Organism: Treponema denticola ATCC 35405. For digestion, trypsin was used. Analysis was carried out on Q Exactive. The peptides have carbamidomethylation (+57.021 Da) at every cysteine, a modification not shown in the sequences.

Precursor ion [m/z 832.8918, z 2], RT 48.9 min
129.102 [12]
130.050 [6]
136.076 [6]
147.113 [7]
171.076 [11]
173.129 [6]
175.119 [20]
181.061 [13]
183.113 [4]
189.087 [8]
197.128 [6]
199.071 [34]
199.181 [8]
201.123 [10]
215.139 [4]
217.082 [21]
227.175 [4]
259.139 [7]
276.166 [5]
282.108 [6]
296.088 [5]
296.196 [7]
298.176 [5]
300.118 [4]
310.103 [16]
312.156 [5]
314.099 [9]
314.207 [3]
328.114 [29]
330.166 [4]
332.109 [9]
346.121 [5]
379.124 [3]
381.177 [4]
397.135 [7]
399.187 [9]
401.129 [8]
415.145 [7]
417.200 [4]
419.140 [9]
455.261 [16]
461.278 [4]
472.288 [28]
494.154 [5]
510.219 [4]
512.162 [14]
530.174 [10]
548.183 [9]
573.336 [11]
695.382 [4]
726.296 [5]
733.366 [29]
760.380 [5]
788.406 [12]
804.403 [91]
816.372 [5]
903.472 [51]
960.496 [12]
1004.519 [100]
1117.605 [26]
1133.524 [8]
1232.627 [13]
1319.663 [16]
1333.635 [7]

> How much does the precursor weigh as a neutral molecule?
Take the m/z, subtract 1.00728, multiply what remains by 2, and you get 1663.769 Da.

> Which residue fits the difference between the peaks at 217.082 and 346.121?
The difference is 129.039, which corresponds to glutamate (E), residue mass 129.043.

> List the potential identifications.
* ESESDITVACTPVTR (confident)

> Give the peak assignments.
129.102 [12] [unassigned]
130.050 [6] [unassigned]
136.076 [6] [unassigned]
147.113 [7] [unassigned]
171.076 [11] [unassigned]
173.129 [6] [int(TV-CO)]
175.119 [20] [y1]
181.061 [13] [unassigned]
183.113 [4] [int(TV-H2O)]
189.087 [8] [a2]
197.128 [6] [int(PV)]
199.071 [34] [b2-H2O]
199.181 [8] [unassigned]
201.123 [10] [int(TV)]
215.139 [4] [int(IT)]
217.082 [21] [b2]
227.175 [4] [unassigned]
259.139 [7] [y2-NH3]
276.166 [5] [y2]
282.108 [6] [unassigned]
296.088 [5] [unassigned]
296.196 [7] [int(ITV-H2O)]
298.176 [5] [int(TPV)]
300.118 [4] [unassigned]
310.103 [16] [unassigned]
312.156 [5] [int(DIT-H2O)]
314.099 [9] [int(ESD-H2O)]
314.207 [3] [int(ITV)]
328.114 [29] [b3-H2O]
330.166 [4] [int(DIT)]
332.109 [9] [int(ESD)]
346.121 [5] [b3]
379.124 [3] [unassigned]
381.177 [4] [unassigned]
397.135 [7] [unassigned]
399.187 [9] [unassigned]
401.129 [8] [unassigned]
415.145 [7] [b4-H2O]
417.200 [4] [int(SDIT)]
419.140 [9] [int(SESD)]
455.261 [16] [y4-NH3]
461.278 [4] [unassigned]
472.288 [28] [y4]
494.154 [5] [unassigned]
510.219 [4] [unassigned]
512.162 [14] [unassigned]
530.174 [10] [b5-H2O]
548.183 [9] [b5]
573.336 [11] [y5]
695.382 [4] [unassigned]
726.296 [5] [unassigned]
733.366 [29] [y6]
760.380 [5] [unassigned]
788.406 [12] [unassigned]
804.403 [91] [y7]
816.372 [5] [unassigned]
903.472 [51] [y8]
960.496 [12] [unassigned]
1004.519 [100] [y9]
1117.605 [26] [y10]
1133.524 [8] [unassigned]
1232.627 [13] [y11]
1319.663 [16] [y12]
1333.635 [7] [unassigned]

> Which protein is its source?
Glucose-1-phosphate adenylyltransferase (glgC, Q73L30), residues 141 to 155.

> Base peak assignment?
Ion y9 is the peak at m/z 1004.519: the last 9 residues (TVACTPVTR), charge 1+.